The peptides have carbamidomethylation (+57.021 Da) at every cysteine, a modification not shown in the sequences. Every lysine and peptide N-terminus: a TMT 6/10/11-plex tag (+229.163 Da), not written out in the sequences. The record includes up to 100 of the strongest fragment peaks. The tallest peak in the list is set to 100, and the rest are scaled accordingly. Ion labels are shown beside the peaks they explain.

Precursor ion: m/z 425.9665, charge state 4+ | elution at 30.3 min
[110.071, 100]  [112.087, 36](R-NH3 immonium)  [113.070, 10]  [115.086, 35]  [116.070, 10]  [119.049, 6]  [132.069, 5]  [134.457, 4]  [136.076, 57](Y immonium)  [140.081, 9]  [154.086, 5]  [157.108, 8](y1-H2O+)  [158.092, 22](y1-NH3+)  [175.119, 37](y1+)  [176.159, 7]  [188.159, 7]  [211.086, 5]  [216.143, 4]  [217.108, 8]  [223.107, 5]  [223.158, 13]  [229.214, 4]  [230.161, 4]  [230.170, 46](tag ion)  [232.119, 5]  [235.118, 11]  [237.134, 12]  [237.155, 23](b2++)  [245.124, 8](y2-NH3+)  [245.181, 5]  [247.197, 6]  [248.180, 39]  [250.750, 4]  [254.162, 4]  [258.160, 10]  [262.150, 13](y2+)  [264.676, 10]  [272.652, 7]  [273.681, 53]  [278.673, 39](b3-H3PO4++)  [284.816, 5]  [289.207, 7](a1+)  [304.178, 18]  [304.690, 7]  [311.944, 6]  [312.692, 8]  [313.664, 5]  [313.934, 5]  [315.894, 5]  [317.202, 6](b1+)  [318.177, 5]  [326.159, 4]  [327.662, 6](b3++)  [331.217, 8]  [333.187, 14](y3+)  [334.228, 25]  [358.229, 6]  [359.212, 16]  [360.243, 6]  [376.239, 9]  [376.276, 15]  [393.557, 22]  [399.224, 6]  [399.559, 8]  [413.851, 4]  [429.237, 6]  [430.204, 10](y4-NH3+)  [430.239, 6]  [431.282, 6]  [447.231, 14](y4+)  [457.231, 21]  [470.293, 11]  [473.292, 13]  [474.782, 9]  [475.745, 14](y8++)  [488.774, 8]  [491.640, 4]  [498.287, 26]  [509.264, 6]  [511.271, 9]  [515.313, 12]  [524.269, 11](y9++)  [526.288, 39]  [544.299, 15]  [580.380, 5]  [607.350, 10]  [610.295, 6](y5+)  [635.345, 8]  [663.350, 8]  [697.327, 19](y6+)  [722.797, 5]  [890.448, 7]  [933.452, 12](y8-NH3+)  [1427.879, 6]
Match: SRT[Phospho]PPRSYNASR
How sure: 0.99
Runners-up: none found
Modifications: phosphorylation on T3
Chemical formula: C65[13C]4H115N23[15N]O24P
Theoretical neutral mass: 1699.8358 Da
Precursor mass error: +0.6 ppm
Share of listed intensity explained: 33%
Cleavages seen: 10 of 11
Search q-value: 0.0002
Protein: Splicing regulatory glutamine/lysine-rich protein 1 (SREK1, Q8WXA9)
Position in protein: 361-372
Measured neutral mass: 1699.837 Da
Order not shown by the fragments: P5-R6

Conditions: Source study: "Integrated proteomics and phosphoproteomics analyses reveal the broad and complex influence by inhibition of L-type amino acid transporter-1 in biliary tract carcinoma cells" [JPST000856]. The analysed material came from Homo sapiens. The sample: strain: KKU-100; material: biliary tract cancer cells; extract: IMAC phosphopeptide enrichment. Digestion protease: trypsin. These spectra were measured on Q Exactive.